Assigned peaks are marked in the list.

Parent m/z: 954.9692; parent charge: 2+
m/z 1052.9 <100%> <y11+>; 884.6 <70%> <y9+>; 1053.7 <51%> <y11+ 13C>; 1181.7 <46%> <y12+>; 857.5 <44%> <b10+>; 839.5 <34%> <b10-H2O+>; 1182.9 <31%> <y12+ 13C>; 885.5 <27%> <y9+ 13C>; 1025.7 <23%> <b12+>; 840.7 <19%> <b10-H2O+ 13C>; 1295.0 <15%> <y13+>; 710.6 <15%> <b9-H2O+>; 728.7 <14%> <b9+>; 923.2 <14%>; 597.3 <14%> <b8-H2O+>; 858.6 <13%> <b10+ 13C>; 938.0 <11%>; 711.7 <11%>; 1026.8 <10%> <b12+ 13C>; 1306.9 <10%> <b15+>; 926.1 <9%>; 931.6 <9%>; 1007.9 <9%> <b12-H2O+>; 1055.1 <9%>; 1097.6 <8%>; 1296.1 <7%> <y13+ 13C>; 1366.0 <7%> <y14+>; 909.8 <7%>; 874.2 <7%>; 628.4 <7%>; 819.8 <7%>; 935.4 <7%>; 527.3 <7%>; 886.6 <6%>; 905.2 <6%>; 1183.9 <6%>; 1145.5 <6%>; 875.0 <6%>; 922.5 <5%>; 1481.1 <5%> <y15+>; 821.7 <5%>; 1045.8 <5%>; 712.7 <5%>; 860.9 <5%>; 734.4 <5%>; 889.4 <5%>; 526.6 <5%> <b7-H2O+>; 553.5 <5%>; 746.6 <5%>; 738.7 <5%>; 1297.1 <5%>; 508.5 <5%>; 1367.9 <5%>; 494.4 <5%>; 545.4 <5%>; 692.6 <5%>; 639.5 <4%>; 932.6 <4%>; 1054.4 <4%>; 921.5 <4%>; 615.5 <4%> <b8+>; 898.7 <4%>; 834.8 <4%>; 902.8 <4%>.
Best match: AAGATGDAIEPAPPSQGAEAK - high
Molecular formula: C80H129N23O31 | Monoisotopic mass: 1907.9225 Da | Bond coverage: 7 of 20 | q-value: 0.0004 | Protein: MARCKS-related protein (MARCKSL1, P49006) | Location: 57-77 | Measured neutral mass: 1907.924 Da | Termini: one end was not made by the enzyme | Order not fixed by the main ion series: A1-G6, P11-A12, P13-S15, Q16-K21

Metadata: Organism of origin: Homo sapiens. Digestion of the proteins employed trypsin. Instrument: LTQ Orbitrap Velos (fragmentation by CID). Fragment masses are of low resolution, good to about 0.5 m/z.